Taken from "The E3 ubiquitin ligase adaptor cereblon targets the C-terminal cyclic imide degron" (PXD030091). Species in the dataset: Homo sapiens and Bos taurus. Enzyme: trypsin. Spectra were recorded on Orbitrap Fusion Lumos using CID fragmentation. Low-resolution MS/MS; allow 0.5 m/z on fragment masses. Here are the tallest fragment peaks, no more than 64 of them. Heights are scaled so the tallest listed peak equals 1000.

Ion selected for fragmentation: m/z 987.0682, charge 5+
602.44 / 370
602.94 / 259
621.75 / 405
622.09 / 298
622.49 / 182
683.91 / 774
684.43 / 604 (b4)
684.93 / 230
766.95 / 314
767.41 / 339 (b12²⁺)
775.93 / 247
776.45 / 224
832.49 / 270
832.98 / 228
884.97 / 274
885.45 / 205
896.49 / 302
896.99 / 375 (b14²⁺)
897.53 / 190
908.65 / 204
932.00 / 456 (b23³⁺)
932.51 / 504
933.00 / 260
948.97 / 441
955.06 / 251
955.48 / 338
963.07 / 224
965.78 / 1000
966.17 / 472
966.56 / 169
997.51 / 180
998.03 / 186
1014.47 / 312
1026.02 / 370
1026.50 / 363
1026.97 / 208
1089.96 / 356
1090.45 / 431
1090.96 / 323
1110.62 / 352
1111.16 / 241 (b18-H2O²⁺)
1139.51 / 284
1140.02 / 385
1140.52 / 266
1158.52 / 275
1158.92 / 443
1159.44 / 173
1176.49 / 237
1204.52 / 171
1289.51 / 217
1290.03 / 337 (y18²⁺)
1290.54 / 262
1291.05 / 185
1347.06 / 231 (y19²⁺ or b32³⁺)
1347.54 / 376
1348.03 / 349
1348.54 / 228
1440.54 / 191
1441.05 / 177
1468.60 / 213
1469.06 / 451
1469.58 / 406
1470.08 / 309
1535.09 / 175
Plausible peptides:
#1 [TMT6plex]-HSDDNGQNHLEGQMNFNADSSQHK[TMT6plex]DENTDIAENLYQK[TMT6plex]: 0.60
#2 [TMT6plex]-PK[TMT6plex]AQAEEEDEDEVSMK[TMT6plex]GRPPPTPLFGDDDDDDDIDWLG: 0.10